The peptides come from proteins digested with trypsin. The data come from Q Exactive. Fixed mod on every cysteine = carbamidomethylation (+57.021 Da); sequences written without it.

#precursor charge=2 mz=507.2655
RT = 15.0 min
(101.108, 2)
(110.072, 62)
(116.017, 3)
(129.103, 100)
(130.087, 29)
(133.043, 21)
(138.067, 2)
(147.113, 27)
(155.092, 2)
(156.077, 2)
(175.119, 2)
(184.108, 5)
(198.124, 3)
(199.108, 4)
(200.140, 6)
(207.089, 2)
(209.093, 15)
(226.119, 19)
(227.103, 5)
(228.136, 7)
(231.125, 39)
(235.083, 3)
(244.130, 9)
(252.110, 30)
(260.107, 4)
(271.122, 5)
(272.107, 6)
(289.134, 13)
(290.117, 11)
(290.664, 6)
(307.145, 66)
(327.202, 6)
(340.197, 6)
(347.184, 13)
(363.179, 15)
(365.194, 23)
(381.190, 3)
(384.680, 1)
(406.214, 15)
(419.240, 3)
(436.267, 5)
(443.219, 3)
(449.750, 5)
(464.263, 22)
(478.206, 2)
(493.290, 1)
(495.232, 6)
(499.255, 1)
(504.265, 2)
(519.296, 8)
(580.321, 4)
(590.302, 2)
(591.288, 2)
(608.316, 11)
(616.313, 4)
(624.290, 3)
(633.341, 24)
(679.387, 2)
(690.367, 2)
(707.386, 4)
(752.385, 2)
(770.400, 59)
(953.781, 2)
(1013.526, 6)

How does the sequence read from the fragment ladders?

The precursor is at m/z 507.2655, its charge is 2+, and its neutral mass is 1012.516 Da.

The y-ion series, read from the C-terminus, with a start of 19.018 (water plus a proton):
y1 147.113: +128.095 = K
y2 307.145: +160.032 = C(+57.02)
y3 406.214: +99.069 = V
y4 519.296: +113.082 = L/I
y5 633.341: +114.045 = N
y6 770.400: +137.059 = H
Remainder from the last y ion to MH+: 243.12 = possibly D + K, or R + S (order not shown)

b ions, from the N-terminus, starting at a proton (1.007):
b2 244.130: +243.123 = possibly D + K, or R + S (order not shown)
b3 381.190: +137.060 = H
b4 495.232: +114.042 = N
b5 608.316: +113.084 = L/I
b6 707.386: +99.070 = V
From the final b ion to the full peptide (MH+, water subtracted): 288.13 = possibly C(+57.02) + K (order not shown)

That gives <gap 243.123>HNLVCK; these steps do not settle the rest. L is written for L/I.

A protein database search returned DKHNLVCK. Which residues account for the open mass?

DK accounts for the 243.123 gap (calc. 243.122).
The whole peptide comes to 1012.512 Da, against 1012.516 measured.

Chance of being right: 0.99
Annotated peaks:
y1: 147.113
y2: 307.145
y3: 406.214
y4: 519.296
y5: 633.341
y6: 770.400
y7++: 449.750
b2: 244.130
b3: 381.190
b4: 495.232
b5: 608.316
b6: 707.386
y1-H2O: 129.103
y1-NH3: 130.087
y2-H2O: 289.134
y2-NH3: 290.117
y5-NH3: 616.313
b2-H2O: 226.119
b2-NH3: 227.103
b3-H2O: 363.179
b4-NH3: 478.206
b5-H2O: 590.302
b5-NH3: 591.288
b6-NH3: 690.367
a5: 580.321
a6: 679.387
p: 1013.526
int NL-CO: 200.140
int NL: 228.136
int HN: 252.110
int VC: 260.107
int NLV: 327.202
int HNL: 365.194
int HNLV: 464.263
int KHNL: 493.290
immonium K: 101.108
immonium H: 110.072
immonium C(cam): 133.043